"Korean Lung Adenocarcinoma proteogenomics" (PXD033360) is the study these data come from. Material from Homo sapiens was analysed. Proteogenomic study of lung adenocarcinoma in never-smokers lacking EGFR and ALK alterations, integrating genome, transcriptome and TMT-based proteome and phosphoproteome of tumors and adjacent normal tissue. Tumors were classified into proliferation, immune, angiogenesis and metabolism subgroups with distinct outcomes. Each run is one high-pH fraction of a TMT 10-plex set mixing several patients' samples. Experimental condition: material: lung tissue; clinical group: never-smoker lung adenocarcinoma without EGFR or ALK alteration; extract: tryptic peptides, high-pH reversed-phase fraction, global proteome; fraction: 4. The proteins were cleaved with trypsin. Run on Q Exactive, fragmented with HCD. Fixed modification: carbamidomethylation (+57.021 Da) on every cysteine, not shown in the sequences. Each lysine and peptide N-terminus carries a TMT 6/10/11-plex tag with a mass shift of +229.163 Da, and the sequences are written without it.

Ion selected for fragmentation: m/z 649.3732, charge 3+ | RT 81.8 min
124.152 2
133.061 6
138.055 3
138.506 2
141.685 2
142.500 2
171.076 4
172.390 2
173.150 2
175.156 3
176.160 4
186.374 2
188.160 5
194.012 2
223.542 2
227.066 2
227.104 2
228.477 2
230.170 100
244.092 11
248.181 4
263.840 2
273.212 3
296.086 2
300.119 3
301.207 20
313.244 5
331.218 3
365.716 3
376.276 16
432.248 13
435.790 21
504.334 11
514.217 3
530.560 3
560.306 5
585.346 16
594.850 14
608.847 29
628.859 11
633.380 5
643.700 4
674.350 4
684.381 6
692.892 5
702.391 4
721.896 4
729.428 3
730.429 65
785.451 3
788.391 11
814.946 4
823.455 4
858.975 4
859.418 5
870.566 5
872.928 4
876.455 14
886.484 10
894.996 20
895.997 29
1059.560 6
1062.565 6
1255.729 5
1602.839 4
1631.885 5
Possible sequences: {"AMQNNAKPEQK": "99%"}
PTMs: only the fixed ones; Theoretical neutral mass: 1945.1024 Da; Cleavages seen: 9 of 10; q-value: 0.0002
Explained peaks: 230.170 is intact tag | 730.429 is y4 | 608.847 is b7(2+) | 301.207 is b1 | 376.276 is y1 | 432.248 is b2 | 504.334 is y2 | 788.391 is b5 | 633.380 is y3 | 1255.729 is y7-17 | 560.306 is b3 | 721.896 is b9(2+) | 674.350 is b4 | 814.946 is y10-17(2+) | 643.700 is p-17(3+) | 823.455 is y10(2+) | 365.716 is y4(2+) | 273.212 is a1